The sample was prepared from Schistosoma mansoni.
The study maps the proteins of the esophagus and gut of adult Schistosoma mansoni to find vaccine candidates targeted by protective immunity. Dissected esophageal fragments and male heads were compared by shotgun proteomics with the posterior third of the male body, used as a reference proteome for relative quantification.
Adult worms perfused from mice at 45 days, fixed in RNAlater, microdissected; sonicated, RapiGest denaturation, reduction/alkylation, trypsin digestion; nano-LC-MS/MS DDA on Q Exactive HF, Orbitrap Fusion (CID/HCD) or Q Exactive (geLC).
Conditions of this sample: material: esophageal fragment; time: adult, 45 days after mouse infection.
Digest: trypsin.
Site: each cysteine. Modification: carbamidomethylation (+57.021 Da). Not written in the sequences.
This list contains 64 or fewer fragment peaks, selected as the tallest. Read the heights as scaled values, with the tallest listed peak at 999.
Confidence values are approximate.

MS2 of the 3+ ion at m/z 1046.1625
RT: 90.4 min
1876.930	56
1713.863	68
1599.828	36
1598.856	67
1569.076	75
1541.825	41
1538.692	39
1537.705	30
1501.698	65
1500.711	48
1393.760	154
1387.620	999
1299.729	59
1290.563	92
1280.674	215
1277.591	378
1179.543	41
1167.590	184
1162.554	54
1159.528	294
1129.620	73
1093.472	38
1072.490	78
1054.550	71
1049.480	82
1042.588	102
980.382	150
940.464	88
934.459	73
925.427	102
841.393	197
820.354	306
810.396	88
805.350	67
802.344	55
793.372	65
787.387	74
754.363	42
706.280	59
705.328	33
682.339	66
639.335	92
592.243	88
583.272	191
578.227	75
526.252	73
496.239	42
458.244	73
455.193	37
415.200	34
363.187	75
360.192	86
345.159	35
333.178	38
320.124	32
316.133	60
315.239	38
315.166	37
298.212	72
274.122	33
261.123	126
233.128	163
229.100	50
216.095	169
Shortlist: {"ALLCPTMFDLDPYVIPMSFDQVSYEGK": "99%"}
Modifications: only the fixed ones; Molecular formula: C143H214N30O43S3; Calculated mass: 3135.4643 Da; Error: +0.4 ppm; Intensity explained: 56%; Measured neutral mass: 3135.466 Da
Peak annotations:
1876.930	56 "?"
1713.863	68 "?"
1599.828	36 "?"
1598.856	67 "?"
1569.076	75 "?"
1541.825	41 "?"
1538.692	39 "?"
1537.705	30 "b13"
1501.698	65 "?"
1500.711	48 "y13"
1393.760	154 "?"
1387.620	999 "y12"
1299.729	59 "?"
1290.563	92 "y11"
1280.674	215 "?"
1277.591	378 "b11"
1179.543	41 "?"
1167.590	184 "?"
1162.554	54 "b10"
1159.528	294 "y10"
1129.620	73 "?"
1093.472	38 "?"
1072.490	78 "y9"
1054.550	71 "?"
1049.480	82 "b9"
1042.588	102 "?"
980.382	150 "?"
940.464	88 "?"
934.459	73 "b8"
925.427	102 "y8"
841.393	197 "?"
820.354	306 "?"
810.396	88 "y7"
805.350	67 "?"
802.344	55 "?"
793.372	65 "y7-NH3"
787.387	74 "b7"
754.363	42 "?"
706.280	59 "?"
705.328	33 "int. PTMFDL"
682.339	66 "y6"
639.335	92 "?"
592.243	88 "int. PTMFD"
583.272	191 "y5"
578.227	75 "int. PMSFD"
526.252	73 "?"
496.239	42 "y4"
458.244	73 "b4"
455.193	37 "?"
415.200	34 "?"
363.187	75 "?"
360.192	86 "int. PYV"
345.159	35 "?"
333.178	38 "y3"
320.124	32 "?"
316.133	60 "int. PMS"
315.239	38 "?"
315.166	37 "y3-H2O"
298.212	72 "b3"
274.122	33 "int. LC"
261.123	126 "int. PY"
233.128	163 "int. PY-CO"
229.100	50 "int. PM"
216.095	169 "?"
Probable second peptide in the scan: SQYDGFLLNLVSDLYSEK, charge 2, m/z 1046.02; its peaks: y3 363.19, y4 526.25, y5 639.34, y6 754.36, y7 841.39, y8 940.46, y10 1167.59, y11 1280.67, y12 1393.76